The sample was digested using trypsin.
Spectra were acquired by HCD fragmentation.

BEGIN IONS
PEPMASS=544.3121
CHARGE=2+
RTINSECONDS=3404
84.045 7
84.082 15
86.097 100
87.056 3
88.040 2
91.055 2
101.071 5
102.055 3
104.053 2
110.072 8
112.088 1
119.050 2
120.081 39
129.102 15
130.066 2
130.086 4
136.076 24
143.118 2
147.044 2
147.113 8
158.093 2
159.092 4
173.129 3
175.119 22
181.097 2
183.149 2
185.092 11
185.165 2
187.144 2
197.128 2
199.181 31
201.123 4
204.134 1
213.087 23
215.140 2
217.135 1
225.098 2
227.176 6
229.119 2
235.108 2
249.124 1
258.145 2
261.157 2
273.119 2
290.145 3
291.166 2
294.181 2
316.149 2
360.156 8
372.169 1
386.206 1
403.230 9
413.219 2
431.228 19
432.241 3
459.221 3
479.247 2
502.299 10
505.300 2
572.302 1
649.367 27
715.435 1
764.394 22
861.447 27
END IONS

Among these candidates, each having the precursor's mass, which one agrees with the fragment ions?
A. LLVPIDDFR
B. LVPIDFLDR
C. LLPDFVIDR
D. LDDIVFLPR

C = LLPDFVIDR.

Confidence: 0.99
Assignments:
- y1, 175.119
- y2, 290.145
- y3, 403.230
- y4, 502.299
- y5, 649.367
- y6, 764.394
- y7, 861.447
- y7^2+, 431.228
- b2, 227.176
- y1-NH3, 158.093
- y2-NH3, 273.119
- y3-NH3, 386.206
- a2, 199.181
- internal PD-CO, 185.092
- internal ID-CO, 201.123
- internal PD, 213.087
- internal ID, 229.119
- internal PDF, 360.156
- internal PDFV, 459.221
- immonium L/I, 86.097
- immonium D, 88.040
- immonium R-NH3, 112.088
- immonium F, 120.081